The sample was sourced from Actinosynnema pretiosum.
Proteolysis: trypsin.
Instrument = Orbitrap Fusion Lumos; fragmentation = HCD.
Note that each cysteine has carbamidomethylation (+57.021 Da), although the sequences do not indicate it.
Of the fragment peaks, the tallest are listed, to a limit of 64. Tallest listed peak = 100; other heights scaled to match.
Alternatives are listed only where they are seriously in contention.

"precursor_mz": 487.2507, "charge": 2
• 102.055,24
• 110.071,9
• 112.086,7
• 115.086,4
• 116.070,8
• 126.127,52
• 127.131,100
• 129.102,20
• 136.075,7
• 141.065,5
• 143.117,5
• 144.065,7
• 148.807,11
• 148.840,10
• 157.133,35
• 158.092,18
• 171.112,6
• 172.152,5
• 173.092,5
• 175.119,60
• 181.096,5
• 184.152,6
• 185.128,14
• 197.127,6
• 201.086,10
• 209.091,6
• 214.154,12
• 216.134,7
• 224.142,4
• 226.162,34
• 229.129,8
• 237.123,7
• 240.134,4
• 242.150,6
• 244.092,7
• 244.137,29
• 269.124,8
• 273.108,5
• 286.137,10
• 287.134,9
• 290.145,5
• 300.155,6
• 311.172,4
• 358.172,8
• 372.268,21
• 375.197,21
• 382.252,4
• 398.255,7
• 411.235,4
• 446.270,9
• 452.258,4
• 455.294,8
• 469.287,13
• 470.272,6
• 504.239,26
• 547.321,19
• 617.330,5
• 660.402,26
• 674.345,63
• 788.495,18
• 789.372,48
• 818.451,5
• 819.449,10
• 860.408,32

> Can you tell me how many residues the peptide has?
9 residues.

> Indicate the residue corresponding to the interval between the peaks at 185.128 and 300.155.
Difference 115.027, in line with aspartate (D) (residue mass 115.027).

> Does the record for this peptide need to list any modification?
No, none.

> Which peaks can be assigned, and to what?
y6 674.345
y1 175.119
y7 789.372
a2 157.133
y8 860.408
y4 504.239
immonium E 102.055
y3 375.197
y1-NH3 158.092
b2 185.128
int DGI 286.137
y2-NH3 287.134
y3-NH3 358.172
int ADG 244.092
immonium R-NH3 112.086
b3 300.155
y5 617.330

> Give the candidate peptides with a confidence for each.
  LADGIEAER | 99%